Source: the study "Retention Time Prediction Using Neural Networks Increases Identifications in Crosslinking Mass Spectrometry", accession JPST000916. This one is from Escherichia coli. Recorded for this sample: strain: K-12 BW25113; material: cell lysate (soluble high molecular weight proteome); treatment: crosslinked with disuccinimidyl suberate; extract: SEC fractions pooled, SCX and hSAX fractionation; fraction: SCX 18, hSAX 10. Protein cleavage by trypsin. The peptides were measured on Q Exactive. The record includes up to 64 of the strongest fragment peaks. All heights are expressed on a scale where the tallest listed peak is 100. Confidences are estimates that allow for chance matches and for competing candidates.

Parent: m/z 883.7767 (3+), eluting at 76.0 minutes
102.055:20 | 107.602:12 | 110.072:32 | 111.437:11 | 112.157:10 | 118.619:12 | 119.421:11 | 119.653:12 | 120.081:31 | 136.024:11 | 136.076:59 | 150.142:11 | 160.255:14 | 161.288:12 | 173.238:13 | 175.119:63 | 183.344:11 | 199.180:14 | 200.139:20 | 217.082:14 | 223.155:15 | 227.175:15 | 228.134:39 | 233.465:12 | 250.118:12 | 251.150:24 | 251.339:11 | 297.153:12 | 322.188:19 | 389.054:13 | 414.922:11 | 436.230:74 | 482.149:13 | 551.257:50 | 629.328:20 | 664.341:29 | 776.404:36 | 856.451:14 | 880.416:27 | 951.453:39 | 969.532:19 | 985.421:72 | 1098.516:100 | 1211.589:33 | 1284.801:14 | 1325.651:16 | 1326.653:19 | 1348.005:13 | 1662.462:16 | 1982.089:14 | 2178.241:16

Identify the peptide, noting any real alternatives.
HINTTSDSEILLNIFASELDNFR - 99%

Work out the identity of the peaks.
y1	175.119
y2	322.188
y3	436.230
y4	551.257
y5	664.341
y7	880.416
y8	951.453
y11	1325.651
b2	251.150
b9	985.421
b10	1098.516
b11	1211.589
b14²⁺	776.404
a2	223.155
internal-IL-CO	199.180
internal-IN-CO	200.139
internal-SE	217.082
internal-IL	227.175
internal-IN	228.134
E immonium	102.055
H immonium	110.072
F immonium	120.081
y11 M+1	1326.653

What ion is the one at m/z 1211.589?
The identity of the m/z 1211.589 peak is b11: the first 11 residues (HINTTSDSEIL), charge 1+.

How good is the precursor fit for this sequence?
Calculated m/z: 883.7767; error: 0.0 ppm.